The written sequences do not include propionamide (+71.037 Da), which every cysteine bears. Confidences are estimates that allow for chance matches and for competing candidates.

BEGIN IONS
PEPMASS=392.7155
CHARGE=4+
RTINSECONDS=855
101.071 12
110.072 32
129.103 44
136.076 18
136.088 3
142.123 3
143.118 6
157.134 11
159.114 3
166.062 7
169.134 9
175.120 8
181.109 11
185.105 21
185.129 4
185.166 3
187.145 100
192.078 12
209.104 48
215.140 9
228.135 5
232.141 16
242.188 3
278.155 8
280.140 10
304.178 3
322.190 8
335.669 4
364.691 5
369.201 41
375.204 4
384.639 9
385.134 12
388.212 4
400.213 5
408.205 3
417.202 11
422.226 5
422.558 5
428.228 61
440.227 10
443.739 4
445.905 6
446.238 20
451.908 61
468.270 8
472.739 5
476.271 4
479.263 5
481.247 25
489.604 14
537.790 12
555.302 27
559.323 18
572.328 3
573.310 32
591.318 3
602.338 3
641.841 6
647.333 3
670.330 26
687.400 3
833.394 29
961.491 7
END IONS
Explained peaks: y1 = 175.120, y2 = 232.141, y3 = 369.201, y3^2 = 185.105, y4 = 468.270, y5 = 555.302, y5^2 = 278.155, y6 = 670.330, y6^2 = 335.669, y7 = 833.394, y7^2 = 417.202, y8 = 961.491, y8^2 = 481.247, y9^2 = 537.790, y10^2 = 573.310, y11^2 = 641.841, y11^3 = 428.228, y12^3 = 451.908, y13^3 = 489.604, b2 = 215.140, b12^3 = 446.238, y8-17^2 = 472.739, b11-18^2 = 591.318, a2 = 187.145, prec-18^4 = 388.212, int. LA-28 = 157.134, int. AH-28 = 181.109, int. LA = 185.129, int. AH = 209.104, int. LK = 242.188, int. AHA = 280.140, int. LAH = 322.190, imm. H = 110.072, imm. Y = 136.076
Putative peptide: TLAHALKYDSVHGR, near certain
Modifications: none | Chemical formula: C69H110N22O20 | Explained intensity: 76% | Bond coverage: 13 of 13 | From protein: Glyceraldehyde-3-phosphate dehydrogenase (SAMN02745219_00590, A0A1M6C463) | Residues: 48-61 | Order taken from the database: none

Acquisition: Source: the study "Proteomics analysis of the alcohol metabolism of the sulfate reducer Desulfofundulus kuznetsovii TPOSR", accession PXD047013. The sample was prepared from Desulfofundulus sp. TPOSR. Sample details: strain: TPOSR (DSM 110707); genome: GCF_011393055.1; material: cells; treatment: lactate (20 mM) as electron donor; time: mid-exponential phase. The digest was prepared with trypsin. Recorded with HCD fragmentation (instrument: Orbitrap Exploris 480).